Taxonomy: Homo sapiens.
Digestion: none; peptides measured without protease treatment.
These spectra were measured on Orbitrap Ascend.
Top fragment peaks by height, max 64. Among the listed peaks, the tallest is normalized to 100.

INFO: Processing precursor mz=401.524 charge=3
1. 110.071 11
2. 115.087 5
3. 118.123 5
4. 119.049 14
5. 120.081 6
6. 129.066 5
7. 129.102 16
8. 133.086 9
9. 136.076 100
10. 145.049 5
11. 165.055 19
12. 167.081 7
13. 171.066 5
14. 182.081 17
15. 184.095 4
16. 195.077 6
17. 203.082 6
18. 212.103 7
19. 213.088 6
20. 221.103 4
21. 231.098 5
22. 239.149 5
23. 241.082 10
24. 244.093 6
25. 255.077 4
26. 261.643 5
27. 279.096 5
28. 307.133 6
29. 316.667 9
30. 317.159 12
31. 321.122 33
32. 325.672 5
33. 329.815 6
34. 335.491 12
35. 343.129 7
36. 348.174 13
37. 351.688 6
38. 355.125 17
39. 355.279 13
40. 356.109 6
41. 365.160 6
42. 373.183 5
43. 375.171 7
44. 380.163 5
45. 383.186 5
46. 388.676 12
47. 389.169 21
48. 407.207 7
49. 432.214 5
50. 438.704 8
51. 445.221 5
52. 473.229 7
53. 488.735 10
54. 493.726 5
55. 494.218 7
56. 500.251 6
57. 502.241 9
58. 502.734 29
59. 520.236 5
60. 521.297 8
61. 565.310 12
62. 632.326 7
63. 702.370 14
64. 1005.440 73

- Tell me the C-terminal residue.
  Y (tyrosine).

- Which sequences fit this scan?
    QEDQHRINY [almost certain, 99%]

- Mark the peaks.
  110.071	immonium H
136.076	immonium Y
182.081	y1
241.082	b2-17
244.093	internal DQ
279.096	y2-17
351.688	y5^2
355.125	b3-18
356.109	b3-17
388.676	b6-18^2
389.169	b6-17^2
407.207	y6-17^2
445.221	b7-18^2
473.229	y7^2
502.241	b8-18^2
502.734	b8-17^2
521.297	internal HRIN
565.310	y4
702.370	y5

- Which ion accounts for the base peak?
  m/z 136.076 is assigned as immonium Y, that is, the immonium ion of tyrosine.

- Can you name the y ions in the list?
  y1, y4, y5 and y7.

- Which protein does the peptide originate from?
  Neuroguidin (NGDN, Q8NEJ9), residues 233 to 241.